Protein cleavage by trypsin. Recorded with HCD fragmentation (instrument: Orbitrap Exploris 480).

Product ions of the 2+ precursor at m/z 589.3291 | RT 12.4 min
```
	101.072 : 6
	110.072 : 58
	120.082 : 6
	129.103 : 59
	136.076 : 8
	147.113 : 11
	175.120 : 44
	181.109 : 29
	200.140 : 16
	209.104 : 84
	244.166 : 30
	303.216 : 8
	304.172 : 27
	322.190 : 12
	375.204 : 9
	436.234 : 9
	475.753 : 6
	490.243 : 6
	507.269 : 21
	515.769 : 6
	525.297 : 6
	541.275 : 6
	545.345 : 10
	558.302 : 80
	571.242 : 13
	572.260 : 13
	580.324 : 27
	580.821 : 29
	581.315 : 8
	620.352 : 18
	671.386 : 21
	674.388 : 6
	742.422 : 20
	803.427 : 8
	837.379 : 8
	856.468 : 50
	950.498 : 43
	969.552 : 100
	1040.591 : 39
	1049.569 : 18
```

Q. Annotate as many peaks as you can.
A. 175.120 -> y1 +R, 558.302 -> y6, 671.386 -> y7 +I, 742.422 -> y8 +A, 856.468 -> y9 +N, 969.552 -> y10 +L, 1040.591 -> y11 +A, 209.104 -> b2 +HA, 322.190 -> b3 +L, 436.234 -> b4 +N, 507.269 -> b5 +A, 620.352 -> b6 +I, 541.275 -> y6-NH3, 490.243 -> b5-NH3, 181.109 -> a2, 580.324 -> precursor-H2O++, 580.821 -> precursor-NH3++, 110.072 -> immonium H

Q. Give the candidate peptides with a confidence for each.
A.
1. HALNAIPGSAAR 99%

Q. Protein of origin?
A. histidine kinase (DVU_0743, Q72E36, Nitratidesulfovibrio vulgaris), residues 558 to 569.

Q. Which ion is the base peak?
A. The signal at m/z 969.552 corresponds to y10, namely the last 10 residues (LNAIPGSAAR), charge 1+.

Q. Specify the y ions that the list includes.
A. y1, y6, y7, y8, y9, y10 and y11.